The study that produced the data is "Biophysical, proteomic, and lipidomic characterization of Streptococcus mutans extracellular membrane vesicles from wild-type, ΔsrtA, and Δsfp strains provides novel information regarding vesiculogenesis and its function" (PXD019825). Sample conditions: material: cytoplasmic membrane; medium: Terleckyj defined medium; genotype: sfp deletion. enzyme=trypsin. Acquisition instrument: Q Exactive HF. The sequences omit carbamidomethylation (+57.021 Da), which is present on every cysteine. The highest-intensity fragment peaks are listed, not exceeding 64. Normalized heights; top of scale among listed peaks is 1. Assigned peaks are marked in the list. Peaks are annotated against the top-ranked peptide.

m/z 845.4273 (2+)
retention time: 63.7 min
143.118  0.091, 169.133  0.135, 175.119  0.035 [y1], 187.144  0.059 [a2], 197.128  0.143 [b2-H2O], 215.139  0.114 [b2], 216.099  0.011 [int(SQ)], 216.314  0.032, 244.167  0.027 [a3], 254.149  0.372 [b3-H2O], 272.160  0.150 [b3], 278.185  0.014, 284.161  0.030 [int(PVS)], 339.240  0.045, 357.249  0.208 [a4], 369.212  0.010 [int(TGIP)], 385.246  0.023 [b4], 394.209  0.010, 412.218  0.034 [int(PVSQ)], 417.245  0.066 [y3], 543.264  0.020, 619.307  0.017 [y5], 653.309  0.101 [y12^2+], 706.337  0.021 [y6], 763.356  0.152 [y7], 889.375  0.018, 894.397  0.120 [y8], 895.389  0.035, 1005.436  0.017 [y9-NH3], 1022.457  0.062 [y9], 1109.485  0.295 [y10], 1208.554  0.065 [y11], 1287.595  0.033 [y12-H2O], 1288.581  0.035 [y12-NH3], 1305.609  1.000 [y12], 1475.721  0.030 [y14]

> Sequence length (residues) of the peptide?
It has 16 residues.

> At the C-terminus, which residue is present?
Arginine, written R.

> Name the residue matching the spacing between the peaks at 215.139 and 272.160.
Gap: 57.021 | Match: glycine (G) | Residue mass: 57.021

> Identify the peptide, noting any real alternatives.
LTGIPVSQMGSSDIER
Probability correct: 99%

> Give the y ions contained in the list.
y1, y3, y5, y6, y7, y8, y9, y10, y11, y12 and y14.

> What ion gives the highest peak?
At m/z 1305.609: y12, corresponding to the last 12 residues (PVSQMGSSDIER), charge 1+.

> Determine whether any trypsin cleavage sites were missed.
There are none.

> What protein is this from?
ATP-dependent Clp protease ATP-binding subunit (IGS65_003420, A0AAX1K4C1), residues 391 to 406.